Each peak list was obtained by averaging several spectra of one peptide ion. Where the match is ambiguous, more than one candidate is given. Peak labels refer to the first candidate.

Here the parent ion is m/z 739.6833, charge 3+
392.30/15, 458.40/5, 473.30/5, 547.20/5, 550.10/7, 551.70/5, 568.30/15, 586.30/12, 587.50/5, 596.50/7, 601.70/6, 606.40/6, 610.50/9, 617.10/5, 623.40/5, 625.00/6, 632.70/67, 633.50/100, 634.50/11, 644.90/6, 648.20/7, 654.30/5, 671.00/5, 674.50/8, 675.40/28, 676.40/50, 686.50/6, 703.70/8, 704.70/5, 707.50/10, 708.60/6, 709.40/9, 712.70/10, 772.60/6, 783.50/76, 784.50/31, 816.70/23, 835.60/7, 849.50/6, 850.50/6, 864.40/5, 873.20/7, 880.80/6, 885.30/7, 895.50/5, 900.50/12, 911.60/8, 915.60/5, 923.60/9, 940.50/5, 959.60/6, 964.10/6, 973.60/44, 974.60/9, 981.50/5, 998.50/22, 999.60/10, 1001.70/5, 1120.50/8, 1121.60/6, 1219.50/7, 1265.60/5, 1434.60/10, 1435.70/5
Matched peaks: 783.50: y_6+; 973.60: b_18++; 784.50: y_6+ iso1; 816.70: y_14++; 998.50: y_8+; 568.30: b_6-H2O+; 392.30: y_6++; 586.30: b_6+; 1434.60: b_14+; 999.60: y_8+ iso1; 923.60: y_16++; 610.50: b_12++; 911.60: y_7+; 1120.50: b_11+; 1219.50: b_12+; 644.90: b_13-H2O++; 1121.60: b_11+ iso1; 981.50: y_8-NH3+; 458.40: y_3+; 473.30: b_5+; 1435.70: b_14+ iso1
Suggested sequence: ATQATLSNAM[+15.9949]DVSQPNNWPR
Match probability: 0.99
Alternatives: none
Formula: C92H145N29O33S; Calculated monoisotopic mass: 2216.0280 Da; Share of listed intensity explained: 40%; Cleavages seen: 9 of 19; Order not shown by the fragments: A1-A4, S7-D11, P15-N17, P19-R20

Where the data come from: Species sampled: Escherichia coli. The fragmentation method was CID. Fragments were measured at unit resolution, so match them within 0.5 m/z.